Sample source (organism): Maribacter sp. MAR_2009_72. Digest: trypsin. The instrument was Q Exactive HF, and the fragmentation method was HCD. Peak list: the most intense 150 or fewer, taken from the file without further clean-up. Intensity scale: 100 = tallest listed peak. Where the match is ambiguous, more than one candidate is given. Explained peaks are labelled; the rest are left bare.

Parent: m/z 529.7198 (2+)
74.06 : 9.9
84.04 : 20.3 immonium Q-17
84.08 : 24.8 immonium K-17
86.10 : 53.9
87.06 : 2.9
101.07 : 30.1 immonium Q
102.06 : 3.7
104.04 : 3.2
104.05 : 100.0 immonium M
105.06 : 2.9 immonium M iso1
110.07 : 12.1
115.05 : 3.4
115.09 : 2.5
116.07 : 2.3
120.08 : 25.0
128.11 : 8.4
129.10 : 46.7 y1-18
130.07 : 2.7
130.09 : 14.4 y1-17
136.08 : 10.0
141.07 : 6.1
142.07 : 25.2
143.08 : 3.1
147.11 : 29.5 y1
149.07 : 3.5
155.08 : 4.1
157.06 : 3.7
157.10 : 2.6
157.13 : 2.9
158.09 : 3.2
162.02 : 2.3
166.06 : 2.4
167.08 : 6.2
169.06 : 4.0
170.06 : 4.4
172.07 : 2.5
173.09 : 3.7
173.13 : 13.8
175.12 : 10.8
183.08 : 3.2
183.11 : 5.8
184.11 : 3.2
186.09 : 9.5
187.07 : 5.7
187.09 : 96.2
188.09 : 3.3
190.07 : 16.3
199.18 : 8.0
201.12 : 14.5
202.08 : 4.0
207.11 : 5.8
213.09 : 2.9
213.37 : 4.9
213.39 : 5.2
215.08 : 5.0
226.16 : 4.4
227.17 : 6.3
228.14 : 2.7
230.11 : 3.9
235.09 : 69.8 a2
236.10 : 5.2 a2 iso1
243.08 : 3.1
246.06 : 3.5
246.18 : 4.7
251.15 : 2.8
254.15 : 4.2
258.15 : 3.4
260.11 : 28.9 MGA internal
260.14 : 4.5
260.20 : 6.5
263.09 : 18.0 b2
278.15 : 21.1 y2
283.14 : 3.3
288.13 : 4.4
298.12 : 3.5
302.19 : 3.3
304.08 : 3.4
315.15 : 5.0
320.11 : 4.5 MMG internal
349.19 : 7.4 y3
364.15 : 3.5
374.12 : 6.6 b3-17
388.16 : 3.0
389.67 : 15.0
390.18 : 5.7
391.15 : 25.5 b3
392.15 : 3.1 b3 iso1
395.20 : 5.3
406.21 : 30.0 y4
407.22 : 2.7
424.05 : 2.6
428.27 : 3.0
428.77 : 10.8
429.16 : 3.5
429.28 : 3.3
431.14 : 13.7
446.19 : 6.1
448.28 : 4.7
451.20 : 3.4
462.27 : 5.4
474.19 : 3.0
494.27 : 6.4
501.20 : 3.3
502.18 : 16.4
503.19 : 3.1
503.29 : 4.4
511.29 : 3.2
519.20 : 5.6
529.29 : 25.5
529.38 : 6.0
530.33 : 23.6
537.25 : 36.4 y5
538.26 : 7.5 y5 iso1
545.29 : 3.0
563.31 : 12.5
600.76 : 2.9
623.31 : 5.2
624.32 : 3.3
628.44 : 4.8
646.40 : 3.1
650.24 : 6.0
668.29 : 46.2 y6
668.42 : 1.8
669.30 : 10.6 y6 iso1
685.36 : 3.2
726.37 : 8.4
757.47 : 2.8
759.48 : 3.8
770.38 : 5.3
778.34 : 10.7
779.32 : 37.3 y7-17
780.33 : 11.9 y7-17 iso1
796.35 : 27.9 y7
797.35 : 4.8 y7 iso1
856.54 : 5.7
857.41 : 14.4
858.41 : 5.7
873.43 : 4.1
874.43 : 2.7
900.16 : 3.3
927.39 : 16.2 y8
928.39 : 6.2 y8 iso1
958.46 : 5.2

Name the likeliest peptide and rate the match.
MMQMMGAMK (confidence 99%)

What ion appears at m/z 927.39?
m/z 927.39 represents y8, namely the last 8 residues (MQMMGAMK), charge 1+.

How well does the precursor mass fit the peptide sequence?
The m/z should be 529.7198 in theory, so the error is -0.1 ppm.

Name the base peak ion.
Peak m/z 104.05 -> immonium M: the immonium ion of methionine.

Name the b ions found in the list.
b2 and b3.